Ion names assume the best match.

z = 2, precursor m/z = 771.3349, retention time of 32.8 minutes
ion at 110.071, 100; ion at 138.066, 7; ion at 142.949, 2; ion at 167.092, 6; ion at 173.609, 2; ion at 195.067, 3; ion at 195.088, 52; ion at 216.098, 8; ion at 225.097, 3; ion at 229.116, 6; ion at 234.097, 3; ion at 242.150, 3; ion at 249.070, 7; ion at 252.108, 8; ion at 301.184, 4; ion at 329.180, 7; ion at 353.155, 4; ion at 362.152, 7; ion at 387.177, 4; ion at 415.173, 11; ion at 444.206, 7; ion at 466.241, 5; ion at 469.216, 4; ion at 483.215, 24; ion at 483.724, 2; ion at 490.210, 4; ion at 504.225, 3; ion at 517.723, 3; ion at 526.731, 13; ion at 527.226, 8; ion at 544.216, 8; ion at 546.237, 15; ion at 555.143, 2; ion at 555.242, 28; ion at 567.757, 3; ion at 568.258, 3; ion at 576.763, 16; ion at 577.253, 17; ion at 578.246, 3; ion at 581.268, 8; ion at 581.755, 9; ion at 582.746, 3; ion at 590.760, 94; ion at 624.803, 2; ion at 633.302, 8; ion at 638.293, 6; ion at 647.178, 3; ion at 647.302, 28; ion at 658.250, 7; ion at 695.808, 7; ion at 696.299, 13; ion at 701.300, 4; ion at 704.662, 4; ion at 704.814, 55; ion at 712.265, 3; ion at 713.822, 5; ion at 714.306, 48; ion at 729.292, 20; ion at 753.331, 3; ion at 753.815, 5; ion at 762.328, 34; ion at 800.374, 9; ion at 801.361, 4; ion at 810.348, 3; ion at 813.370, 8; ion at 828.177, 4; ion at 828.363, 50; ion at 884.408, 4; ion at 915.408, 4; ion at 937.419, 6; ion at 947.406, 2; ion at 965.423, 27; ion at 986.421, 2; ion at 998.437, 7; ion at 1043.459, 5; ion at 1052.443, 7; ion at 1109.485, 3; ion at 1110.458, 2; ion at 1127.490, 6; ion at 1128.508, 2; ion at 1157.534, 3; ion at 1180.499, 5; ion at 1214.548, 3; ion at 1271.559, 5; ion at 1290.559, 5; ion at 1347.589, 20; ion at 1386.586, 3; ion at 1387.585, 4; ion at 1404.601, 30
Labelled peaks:
mz,ion
249.070,y2 +DD
362.152,y3 +L
490.210,y5 +GA
577.253,y6 +S
714.306,y7 +H
813.370,y8 +V
884.408,y9 +A
998.437,y10 +N
1127.490,y11 +E
1290.559,y12 +Y
1347.589,y13 +G
1404.601,y14 +G
195.088,b2 +HG
252.108,b3 +G
415.173,b4 +Y
544.216,b5 +E
658.250,b6 +N
729.292,b7 +A
828.363,b8 +V
965.423,b9 +H
483.215,b9^2
1052.443,b10 +S
526.731,b10^2
1109.485,b11 +G
555.242,b11^2
1180.499,b12 +A
590.760,b12^2
647.302,b13^2 +L
704.814,b14^2 +D
696.299,y7-H2O
1110.458,y11-NH3
1386.586,y14-H2O
1387.585,y14-NH3
234.097,b3-H2O
712.265,b7-NH3
810.348,b8-H2O
947.406,b9-H2O
517.723,b10-H2O^2
546.237,b11-H2O^2
581.755,b12-H2O^2
638.293,b13-H2O^2
695.808,b14-H2O^2
167.092,a2
387.177,a4
701.300,a7
800.374,a8
762.328,precursor-H2O^2
216.098,int(SGA)
225.097,int(HS)
229.116,int(LD)
242.150,int(GAL)
329.180,int(SGAL)
353.155,int(HSGA)
110.071,H immonium
Leading candidate: HGGYENAVHSGALDD
Conf.: 0.99
Modified residues: none
Chemical formula: C64H92N20O25
Calculated monoisotopic mass: 1540.6542 Da
Precursor mass error: +0.6 ppm
Intensity explained: 85%
Bond coverage: 14 of 14
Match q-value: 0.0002
Protein's organism: Rattus norvegicus
Measured neutral mass: 1540.655 Da
Order not shown by the fragments: none

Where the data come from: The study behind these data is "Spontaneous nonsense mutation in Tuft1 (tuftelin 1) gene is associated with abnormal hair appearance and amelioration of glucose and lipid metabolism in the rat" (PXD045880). This one is from Rattus norvegicus. Sample conditions: strain: BXH6 recombinant inbred; material: liver; genotype: wild type. The digesting enzyme was trypsin. Instrument: Orbitrap Exploris 480 (fragmentation by HCD).